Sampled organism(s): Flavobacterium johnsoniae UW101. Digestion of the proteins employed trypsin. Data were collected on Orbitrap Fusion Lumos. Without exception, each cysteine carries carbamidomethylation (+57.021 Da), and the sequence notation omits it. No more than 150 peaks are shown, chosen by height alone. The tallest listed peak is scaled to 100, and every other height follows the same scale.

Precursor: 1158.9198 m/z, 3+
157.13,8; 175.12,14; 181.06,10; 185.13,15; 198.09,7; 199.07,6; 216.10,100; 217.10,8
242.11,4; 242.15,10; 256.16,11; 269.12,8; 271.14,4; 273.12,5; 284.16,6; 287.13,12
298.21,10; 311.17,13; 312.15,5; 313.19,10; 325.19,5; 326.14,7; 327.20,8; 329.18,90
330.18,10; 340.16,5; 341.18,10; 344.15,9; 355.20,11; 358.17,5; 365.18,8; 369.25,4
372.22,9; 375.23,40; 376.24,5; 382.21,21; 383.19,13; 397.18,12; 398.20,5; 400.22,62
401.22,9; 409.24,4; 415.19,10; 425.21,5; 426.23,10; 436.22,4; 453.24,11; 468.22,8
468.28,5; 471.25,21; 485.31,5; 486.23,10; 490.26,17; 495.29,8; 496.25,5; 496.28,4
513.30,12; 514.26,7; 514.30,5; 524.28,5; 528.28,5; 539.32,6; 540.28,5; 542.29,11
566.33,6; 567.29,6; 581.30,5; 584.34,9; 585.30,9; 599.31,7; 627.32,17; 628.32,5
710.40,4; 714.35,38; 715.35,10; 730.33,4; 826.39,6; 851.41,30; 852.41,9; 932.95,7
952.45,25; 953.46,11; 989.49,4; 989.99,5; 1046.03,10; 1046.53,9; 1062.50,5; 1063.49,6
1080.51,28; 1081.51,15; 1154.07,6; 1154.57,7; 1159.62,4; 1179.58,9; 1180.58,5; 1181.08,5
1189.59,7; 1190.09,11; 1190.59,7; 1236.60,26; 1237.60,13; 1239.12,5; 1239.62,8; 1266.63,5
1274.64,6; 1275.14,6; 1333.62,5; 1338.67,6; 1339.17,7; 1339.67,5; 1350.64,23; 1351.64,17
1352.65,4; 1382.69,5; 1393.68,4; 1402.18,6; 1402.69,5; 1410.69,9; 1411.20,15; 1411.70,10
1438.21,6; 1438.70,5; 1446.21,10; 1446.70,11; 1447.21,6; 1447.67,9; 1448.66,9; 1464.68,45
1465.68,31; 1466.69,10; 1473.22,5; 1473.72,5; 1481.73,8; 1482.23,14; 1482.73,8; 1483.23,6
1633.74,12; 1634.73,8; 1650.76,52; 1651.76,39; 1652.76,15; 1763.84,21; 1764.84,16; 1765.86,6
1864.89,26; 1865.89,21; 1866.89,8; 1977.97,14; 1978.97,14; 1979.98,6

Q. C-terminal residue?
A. Arginine (R)

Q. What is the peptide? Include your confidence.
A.
- SQLAIAAGSGAAVATDILTLWNNGVQTHSHDSIR: 99%

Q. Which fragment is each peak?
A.
175.12 → y1
375.23 → y3
490.26 → y4
627.32 → y5
714.35 → y6
851.41 → y7
952.45 → y8
1080.51 → y9
1179.58 → y10
1236.60 → y11
1350.64 → y12
1464.68 → y13
1650.76 → y14
1763.84 → y15
1864.89 → y16
932.95 → y16²⁺
1977.97 → y17
989.49 → y17²⁺
1046.03 → y18²⁺
1154.07 → y20²⁺
1189.59 → y21²⁺
1239.12 → y22²⁺
1274.64 → y23²⁺
1338.67 → y25²⁺
1410.69 → y27²⁺
1446.21 → y28²⁺
1481.73 → y29²⁺
216.10 → b2
329.18 → b3
400.22 → b4
513.30 → b5
584.34 → b6
468.22 → y8-NH3²⁺
1062.50 → y9-H2O
1063.49 → y9-NH3
1333.62 → y12-NH3
1633.74 → y14-NH3
1402.18 → y27-NH3²⁺
1473.22 → y29-NH3²⁺
198.09 → b2-H2O
199.07 → b2-NH3
311.17 → b3-H2O
312.15 → b3-NH3
382.21 → b4-H2O
383.19 → b4-NH3
495.29 → b5-H2O
496.28 → b5-NH3
566.33 → b6-H2O
372.22 → a4
485.31 → a5
157.13 → internal LA-CO
185.13 → internal LA
242.15 → internal QL
256.16 → internal AIA
271.14 → internal NGV
273.12 → internal AGSG
287.13 → internal AAGS
298.21 → internal LAI
313.19 → internal QLA
326.14 → internal THS
327.20 → internal AIAA
369.25 → internal LAIA
514.30 → internal LTLW
217.10 → b2 iso1
330.18 → b3 iso1
376.24 → y3 iso1
401.22 → b4 iso1
628.32 → y5 iso1
715.35 → y6 iso1
852.41 → y7 iso1
953.46 → y8 iso1
989.99 → y17²⁺ iso1
1046.53 → y18²⁺ iso1
1081.51 → y9 iso1
1154.57 → y20²⁺ iso1
1180.58 → y10 iso1
1190.09 → y21²⁺ iso1
1190.59 → y21²⁺ iso2
1237.60 → y11 iso1
1239.62 → y22²⁺ iso1
1275.14 → y23²⁺ iso1
1339.17 → y25²⁺ iso1
1339.67 → y25²⁺ iso2
1351.64 → y12 iso1
1352.65 → y12 iso2
1402.69 → y27-NH3²⁺ iso1
1411.20 → y27²⁺ iso1
1411.70 → y27²⁺ iso2
1446.70 → y28²⁺ iso1
1447.21 → y28²⁺ iso2
1465.68 → y13 iso1
1466.69 → y13 iso2
1473.72 → y29-NH3²⁺ iso1
1482.23 → y29²⁺ iso1
1482.73 → y29²⁺ iso2
1483.23 → y29²⁺ iso3
1634.73 → y14-NH3 iso1
1651.76 → y14 iso1
1652.76 → y14 iso2
1764.84 → y15 iso1
1765.86 → y15 iso2
1865.89 → y16 iso1
1866.89 → y16 iso2
1978.97 → y17 iso1
1979.98 → y17 iso2

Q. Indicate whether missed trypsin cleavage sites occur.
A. None were missed.

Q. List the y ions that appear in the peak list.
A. y1, y3, y4, y5, y6, y7, y8, y9, y10, y11, y12, y13, y14, y15, y16, y17, y18, y20, y21, y22, y23, y25, y27, y28 and y29.